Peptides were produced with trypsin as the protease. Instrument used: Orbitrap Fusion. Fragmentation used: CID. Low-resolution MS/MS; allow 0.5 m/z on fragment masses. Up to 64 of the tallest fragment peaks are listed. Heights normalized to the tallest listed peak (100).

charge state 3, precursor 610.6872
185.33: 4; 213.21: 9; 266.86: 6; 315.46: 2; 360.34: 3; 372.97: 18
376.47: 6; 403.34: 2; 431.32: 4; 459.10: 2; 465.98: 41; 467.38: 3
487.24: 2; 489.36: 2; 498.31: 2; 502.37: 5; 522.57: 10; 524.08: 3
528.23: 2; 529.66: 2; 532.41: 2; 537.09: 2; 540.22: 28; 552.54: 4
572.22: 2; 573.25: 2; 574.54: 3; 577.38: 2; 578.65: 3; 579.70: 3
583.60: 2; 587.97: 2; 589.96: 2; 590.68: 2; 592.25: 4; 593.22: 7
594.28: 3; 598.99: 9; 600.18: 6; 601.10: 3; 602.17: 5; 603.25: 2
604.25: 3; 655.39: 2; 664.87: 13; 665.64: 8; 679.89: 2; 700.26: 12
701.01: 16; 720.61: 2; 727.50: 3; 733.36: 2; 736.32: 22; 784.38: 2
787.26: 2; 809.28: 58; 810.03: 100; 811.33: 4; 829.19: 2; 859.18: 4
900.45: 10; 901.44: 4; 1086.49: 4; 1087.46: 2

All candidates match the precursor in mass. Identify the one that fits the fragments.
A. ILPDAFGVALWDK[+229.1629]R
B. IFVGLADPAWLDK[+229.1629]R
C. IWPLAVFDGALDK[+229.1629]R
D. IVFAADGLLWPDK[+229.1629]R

Result: D, IVFAADGLLWPDK[+229.1629]R. Compare the matched b and y ions: 3 for A, 6 for B, 4 for C and 18 for D.

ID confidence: 99%
Annotated peaks:
213.21 b2
266.86 y2++
360.34 b3
372.97 y4++
431.32 b4
465.98 y5++
502.37 b5
522.57 y6++
540.22 y12+++
664.87 y9++
700.26 y10++
736.32 y11++
809.28 y12++
859.18 y13++
900.45 b9
901.44 b9 isotope
1086.49 b10
1087.46 b10 isotope